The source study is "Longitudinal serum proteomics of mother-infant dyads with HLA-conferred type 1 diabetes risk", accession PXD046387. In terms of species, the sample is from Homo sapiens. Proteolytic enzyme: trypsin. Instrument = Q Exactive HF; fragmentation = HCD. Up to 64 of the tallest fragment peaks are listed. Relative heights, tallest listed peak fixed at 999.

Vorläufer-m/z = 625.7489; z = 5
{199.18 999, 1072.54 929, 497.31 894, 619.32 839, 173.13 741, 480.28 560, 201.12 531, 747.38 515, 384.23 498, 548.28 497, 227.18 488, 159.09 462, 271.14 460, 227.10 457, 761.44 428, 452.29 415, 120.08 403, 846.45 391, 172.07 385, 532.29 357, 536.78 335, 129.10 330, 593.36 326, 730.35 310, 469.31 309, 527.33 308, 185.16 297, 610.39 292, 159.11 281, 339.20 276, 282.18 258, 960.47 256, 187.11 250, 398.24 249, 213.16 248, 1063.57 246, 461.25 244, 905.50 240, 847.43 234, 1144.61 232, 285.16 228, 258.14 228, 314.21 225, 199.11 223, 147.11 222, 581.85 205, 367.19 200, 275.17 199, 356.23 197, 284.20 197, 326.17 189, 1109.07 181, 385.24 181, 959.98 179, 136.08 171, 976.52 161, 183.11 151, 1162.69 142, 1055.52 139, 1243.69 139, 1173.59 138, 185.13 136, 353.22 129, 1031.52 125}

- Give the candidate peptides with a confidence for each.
  LLGNVLVTVLAIHFGKEFTPEVQASWQK - 99%

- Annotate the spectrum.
  120.08  imm F
129.10  y1-H2O
147.11  y1
159.09  imm W
172.07  internal GN
173.13  internal VT-CO
183.11  internal VT-H2O
185.13  internal LA
185.16  internal VL-CO
199.11  internal TP
199.18  a2
201.12  internal VT
213.16  internal VL
227.10  internal PE
227.18  b2
258.14  y2-NH3
271.14  internal GNV
275.17  y2
284.20  b3
285.16  internal LGN
314.21  internal LVT
326.17  internal PEV
384.23  internal LGNV
385.24  internal TVLA
398.24  b4
461.25  y3
469.31  a5
480.28  b5-NH3
497.31  b5
536.78  y9++
548.28  y4
593.36  b6-NH3
610.39  b6
619.32  y5
730.35  y6-NH3
747.38  y6
846.45  y7
959.98  y16++
1055.52  y9-NH3
1072.54  y9
1173.59  y10

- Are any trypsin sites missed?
  1 altogether: after K16.

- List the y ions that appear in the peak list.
  y1, y2, y3, y4, y5, y6, y7, y9, y10 and y16.